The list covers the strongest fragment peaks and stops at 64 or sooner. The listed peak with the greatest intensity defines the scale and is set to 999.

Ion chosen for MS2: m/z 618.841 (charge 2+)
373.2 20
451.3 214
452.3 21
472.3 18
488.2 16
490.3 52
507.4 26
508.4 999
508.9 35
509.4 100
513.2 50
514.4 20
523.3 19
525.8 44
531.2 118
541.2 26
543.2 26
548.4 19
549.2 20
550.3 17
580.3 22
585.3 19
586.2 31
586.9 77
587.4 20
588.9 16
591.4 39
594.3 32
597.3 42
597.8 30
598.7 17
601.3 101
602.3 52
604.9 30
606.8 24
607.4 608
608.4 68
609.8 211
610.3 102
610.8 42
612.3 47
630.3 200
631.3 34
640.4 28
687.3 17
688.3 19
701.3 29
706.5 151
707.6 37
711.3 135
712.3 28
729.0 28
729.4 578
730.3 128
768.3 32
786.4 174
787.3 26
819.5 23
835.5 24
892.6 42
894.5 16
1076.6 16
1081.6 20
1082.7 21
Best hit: DAASGEVVGK[+304.2071], probability 0.99
Matched intensity: 74%
Protein match: Thimet oligopeptidase (THOP1, P52888)
Location: 401-410
Precursor neutral mass: 1235.667 Da
Order not fixed by the main ion series: D1-S4
Marked peaks:
- 451.3: y1
- 452.3: y1 13C
- 508.4: y2
- 513.2: b6-H2O
- 514.4: b6-H2O 13C
- 531.2: b6
- 607.4: y3
- 608.4: y3 13C
- 609.8: precursor-H2O(2+)
- 612.3: b7-H2O
- 630.3: b7
- 631.3: b7 13C
- 706.5: y4
- 707.6: y4 13C
- 711.3: b8-H2O
- 712.3: b8-H2O 13C
- 729.4: b8
- 730.3: b8 13C
- 768.3: b9-H2O
- 786.4: b9
- 787.3: b9 13C
- 835.5: y5
- 892.6: y6

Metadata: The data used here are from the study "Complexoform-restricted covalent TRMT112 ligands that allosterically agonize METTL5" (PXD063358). Sample species: Homo sapiens. Digest: trypsin. These are CID spectra. Fragment m/z values are accurate only to about 0.5.